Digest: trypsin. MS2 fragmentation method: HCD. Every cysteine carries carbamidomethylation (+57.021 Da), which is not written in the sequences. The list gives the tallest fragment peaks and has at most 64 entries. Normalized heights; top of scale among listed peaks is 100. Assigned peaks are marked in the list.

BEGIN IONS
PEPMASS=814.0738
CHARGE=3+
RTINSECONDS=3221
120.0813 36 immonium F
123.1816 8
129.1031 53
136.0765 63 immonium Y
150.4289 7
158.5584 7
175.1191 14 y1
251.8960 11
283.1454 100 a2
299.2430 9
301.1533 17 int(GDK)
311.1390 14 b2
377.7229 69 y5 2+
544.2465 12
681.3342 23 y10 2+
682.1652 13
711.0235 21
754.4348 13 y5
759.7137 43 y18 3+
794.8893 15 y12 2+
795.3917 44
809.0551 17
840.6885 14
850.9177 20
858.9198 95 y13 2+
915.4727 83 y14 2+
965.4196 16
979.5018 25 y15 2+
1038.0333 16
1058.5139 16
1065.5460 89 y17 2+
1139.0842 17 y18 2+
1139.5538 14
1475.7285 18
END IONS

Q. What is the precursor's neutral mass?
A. 2439.200 Da. Working: subtract the proton mass 1.00728 from the m/z, then multiply by 3.

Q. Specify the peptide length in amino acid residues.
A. 19 residues long.

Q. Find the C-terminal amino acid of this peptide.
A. The residue is arginine (R).

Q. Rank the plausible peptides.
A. YFGDKIQNIFSEEDFRLYR, probability 99%